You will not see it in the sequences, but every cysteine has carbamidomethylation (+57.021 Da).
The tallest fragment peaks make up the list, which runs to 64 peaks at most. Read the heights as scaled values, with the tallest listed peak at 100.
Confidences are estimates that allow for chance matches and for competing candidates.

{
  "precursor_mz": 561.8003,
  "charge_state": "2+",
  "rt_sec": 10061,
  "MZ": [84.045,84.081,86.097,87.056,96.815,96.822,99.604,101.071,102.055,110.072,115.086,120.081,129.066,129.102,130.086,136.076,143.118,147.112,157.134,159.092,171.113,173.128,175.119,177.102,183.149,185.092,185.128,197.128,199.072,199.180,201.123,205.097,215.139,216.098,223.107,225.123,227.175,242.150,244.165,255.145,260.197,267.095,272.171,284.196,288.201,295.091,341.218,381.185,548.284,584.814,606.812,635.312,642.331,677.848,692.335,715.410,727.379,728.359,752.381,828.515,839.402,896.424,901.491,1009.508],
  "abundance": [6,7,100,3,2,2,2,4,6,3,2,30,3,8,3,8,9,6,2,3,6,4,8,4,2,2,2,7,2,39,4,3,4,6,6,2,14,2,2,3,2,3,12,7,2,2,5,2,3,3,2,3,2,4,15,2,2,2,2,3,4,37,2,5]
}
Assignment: ILGFGSFEPR
Chance of being right: 0.99
PTMs: none | Molecular formula: C53H79N13O14 | Theoretical neutral mass: 1121.5869 Da | Cleavages seen: 8 of 9 | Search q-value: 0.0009 | Residues whose order the peaks leave open: F7-E8
Assigned peaks:
mz,ion
84.045,immonium E-H2O
86.097,immonium L/I
102.055,immonium E
120.081,immonium F
143.118,internal-LG-CO
171.113,internal-LG
175.119,y1
177.102,internal-GF-CO
199.180,a2
205.097,internal-GF
227.175,b2
255.145,y2-NH3
272.171,y2
284.196,b3
548.284,y4
635.312,y5
692.335,y6
839.402,y7
896.424,y8
1009.508,y9

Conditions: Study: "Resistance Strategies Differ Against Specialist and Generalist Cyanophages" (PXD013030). Sample conditions: organism: Synechococcus; treatment: cyanophage infection. The digestion used trypsin. Fragment spectra were generated by HCD and measured on Q Exactive.